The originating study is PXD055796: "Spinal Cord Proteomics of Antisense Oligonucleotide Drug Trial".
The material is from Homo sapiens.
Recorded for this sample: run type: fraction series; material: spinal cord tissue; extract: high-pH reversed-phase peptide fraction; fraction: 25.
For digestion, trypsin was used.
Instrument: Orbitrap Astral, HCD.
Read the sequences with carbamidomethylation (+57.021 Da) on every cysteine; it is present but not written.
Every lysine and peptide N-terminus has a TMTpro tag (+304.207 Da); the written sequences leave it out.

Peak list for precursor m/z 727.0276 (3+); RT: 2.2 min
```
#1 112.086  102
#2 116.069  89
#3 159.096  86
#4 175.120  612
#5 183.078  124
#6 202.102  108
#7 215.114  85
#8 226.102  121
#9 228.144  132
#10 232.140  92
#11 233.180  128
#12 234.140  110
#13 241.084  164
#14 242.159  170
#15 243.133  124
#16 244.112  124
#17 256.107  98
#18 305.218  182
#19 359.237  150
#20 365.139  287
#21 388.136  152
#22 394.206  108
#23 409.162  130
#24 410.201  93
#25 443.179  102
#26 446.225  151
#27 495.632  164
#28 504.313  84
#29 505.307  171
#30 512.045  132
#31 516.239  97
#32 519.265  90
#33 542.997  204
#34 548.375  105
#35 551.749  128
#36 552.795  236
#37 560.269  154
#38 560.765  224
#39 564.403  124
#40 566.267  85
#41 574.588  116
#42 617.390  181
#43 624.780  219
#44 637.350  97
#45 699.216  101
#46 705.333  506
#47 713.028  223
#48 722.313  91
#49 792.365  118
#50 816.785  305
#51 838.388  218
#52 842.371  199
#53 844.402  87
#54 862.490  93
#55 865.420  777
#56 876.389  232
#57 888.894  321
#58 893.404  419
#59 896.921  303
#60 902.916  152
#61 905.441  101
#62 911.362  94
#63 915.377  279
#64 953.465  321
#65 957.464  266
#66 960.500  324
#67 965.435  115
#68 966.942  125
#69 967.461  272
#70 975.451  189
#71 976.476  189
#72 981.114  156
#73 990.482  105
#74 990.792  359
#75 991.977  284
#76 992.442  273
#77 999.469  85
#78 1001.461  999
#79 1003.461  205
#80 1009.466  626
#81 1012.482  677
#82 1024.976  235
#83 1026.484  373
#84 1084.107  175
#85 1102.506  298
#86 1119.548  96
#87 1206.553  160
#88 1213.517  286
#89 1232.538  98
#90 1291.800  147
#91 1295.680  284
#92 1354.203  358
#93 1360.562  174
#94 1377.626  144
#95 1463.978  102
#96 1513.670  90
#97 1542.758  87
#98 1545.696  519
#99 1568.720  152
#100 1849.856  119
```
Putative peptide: AQLGQEEEERGECLAR
Certainty: 0.99
Close rivals: n/a
PTMs: only the fixed ones
Elemental formula: C82[13C]7H148N26[15N]2O33S
Calculated mass: 2178.0660 Da
Error: -2.3 ppm
Intensity explained: 20%
Cleavages seen: 11 of 15
Taxon: Homo sapiens
Precursor neutral mass: 2178.061 Da
Residues whose order the peaks leave open: A1-Q2, G4-Q5, E9-R10, G11-E12
Fragment matches:
  175.120 y1
  359.237 y3
  519.265 y4
  705.333 y6
  990.482 y8
  560.269 y9++
  624.780 y10++
  1377.626 y11
  838.388 y14++
  504.313 b2
  617.390 b3
  967.461 b14++
  228.144 y2-H2O
  844.402 y7-NH3
  1102.506 y9-NH3
  551.749 y9-NH3++
  1360.562 y11-NH3
  893.404 y15-H2O++
  112.086 R-NH3 immonium